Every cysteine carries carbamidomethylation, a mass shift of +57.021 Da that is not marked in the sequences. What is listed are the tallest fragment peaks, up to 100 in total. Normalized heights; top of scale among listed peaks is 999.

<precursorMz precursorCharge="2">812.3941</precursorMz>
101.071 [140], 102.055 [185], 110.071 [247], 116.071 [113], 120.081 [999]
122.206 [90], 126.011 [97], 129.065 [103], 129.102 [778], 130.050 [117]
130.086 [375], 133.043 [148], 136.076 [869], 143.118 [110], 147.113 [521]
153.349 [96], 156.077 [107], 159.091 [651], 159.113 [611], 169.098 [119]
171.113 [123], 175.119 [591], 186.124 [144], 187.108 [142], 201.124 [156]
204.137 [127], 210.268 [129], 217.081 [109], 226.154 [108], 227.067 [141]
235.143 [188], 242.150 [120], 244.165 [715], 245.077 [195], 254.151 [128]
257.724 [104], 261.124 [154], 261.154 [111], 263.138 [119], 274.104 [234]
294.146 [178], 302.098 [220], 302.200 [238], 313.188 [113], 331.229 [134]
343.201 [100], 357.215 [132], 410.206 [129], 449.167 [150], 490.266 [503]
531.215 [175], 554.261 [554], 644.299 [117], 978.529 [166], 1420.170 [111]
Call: TGDWALQLGQPYM[Oxidation]K
Reliability: fairly high
Other possibilities: n/a
Modifications: oxidation on M13
Monoisotopic mass: 1622.7763 Da
Matched intensity: 39%
Bonds covered: 6 of 13
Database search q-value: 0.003
Annotation:
* 147.113 = y_1
* 294.146 = y_2
* 554.261 = y_4
* 274.104 = b_3
* 531.215 = b_5
* 644.299 = b_6
* 129.102 = y_1-H2O
* 130.086 = y_1-NH3
* 490.266 = y_4-CH4SO
* 313.188 = internal ALQ
* 101.071 = imm. Q
* 136.076 = imm. Y
* 159.091 = imm. W

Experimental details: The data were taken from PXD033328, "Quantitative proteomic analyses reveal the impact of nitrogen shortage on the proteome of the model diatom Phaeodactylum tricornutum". Sample origin: Phaeodactylum tricornutum. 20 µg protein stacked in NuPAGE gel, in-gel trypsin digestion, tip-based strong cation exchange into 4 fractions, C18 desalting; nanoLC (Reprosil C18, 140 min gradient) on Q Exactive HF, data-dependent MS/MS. Experimental condition: strain: Pt1 CCMP2561; material: cells; time: 7 days. Protease used: trypsin. Instrument used: Q Exactive HF. Fragmentation used: HCD.